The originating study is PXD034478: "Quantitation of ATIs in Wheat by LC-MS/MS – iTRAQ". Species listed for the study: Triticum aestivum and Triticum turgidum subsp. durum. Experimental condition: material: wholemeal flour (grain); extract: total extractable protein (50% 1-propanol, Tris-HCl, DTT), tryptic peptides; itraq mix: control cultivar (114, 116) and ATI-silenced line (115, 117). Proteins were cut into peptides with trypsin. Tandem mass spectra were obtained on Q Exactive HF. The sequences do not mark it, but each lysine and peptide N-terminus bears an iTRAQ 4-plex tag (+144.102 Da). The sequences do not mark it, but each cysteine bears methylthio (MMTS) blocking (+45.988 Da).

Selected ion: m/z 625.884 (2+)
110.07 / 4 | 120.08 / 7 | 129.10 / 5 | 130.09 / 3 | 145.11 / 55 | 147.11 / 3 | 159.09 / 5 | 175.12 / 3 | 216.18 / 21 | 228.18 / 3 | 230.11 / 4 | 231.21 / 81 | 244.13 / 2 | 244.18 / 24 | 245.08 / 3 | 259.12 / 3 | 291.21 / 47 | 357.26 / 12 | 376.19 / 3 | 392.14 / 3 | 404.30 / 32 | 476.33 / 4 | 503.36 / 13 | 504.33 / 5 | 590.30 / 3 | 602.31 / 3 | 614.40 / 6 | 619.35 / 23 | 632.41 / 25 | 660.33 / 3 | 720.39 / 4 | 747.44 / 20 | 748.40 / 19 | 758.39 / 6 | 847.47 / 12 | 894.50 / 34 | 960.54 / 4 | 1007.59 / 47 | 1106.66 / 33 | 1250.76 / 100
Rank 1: VLFDEVLK (firm, 99%)
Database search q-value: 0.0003
Protein match: SGNH hydrolase-type esterase domain-containing protein (TRITD_3Av1G055030, A0A9R0REE1)
Residues: 199-206
Organism: Triticum turgidum
Precursor neutral mass: 1249.753 Da
Interpreted peaks:
y1	291.21
y2	404.30
y3	503.36
y4	632.41
y5	747.44
y6	894.50
y7	1007.59
b1	244.18
b2	357.26
b3	504.33
b4	619.35
b5	748.40
b6	847.47
b7	960.54
y4-H2O	614.40
a1	216.18
a3	476.33
precursor	1250.76
internal DE	245.08
internal LFD	376.19
internal FDE	392.14
immonium F	120.08
cleaved tag	145.11